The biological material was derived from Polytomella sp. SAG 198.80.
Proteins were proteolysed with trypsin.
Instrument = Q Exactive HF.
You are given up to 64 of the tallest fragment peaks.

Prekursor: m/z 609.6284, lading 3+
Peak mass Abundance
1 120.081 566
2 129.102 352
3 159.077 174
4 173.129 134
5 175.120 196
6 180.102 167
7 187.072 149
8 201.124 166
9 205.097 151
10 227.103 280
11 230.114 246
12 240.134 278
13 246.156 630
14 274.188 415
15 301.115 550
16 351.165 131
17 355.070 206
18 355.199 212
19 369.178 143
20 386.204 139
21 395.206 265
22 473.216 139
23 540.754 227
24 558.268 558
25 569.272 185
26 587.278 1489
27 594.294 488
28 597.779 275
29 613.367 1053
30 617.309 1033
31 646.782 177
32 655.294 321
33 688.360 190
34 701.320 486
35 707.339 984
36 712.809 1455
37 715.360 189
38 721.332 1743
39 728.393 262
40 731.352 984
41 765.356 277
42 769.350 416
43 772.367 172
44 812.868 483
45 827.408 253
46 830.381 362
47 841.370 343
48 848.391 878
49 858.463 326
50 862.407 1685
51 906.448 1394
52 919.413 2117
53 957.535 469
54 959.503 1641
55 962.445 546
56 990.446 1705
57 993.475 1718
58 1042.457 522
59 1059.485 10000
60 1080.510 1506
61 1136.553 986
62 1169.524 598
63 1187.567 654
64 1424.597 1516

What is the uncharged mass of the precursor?
1825.863 Da, i.e. (m/z − 1.00728) × 3.

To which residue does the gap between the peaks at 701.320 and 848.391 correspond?
Here the gap is 147.071, a match for phenylalanine (F) with its residue mass of 147.068.

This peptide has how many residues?
It has 16 residues.

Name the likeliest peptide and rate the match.
ADNLPEKPNFNPEDAR 0.99

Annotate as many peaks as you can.
175.120 y1 +R; 246.156 y2 +A; 587.278 y5 +PED; 701.320 y6 +N; 351.165 y6++; 848.391 y7 +F; 1059.485 y9 +PN; 594.294 y10++ +K; 707.339 y12++ +PE; 187.072 b2 +AD; 301.115 b3 +N; 569.272 y5-H2O; 830.381 y7-H2O; 1042.457 y9-NH3; 159.077 a2; 355.199 internal PEK; 473.216 internal PNFN; 120.081 imm F

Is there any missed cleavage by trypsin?
Zero missed sites.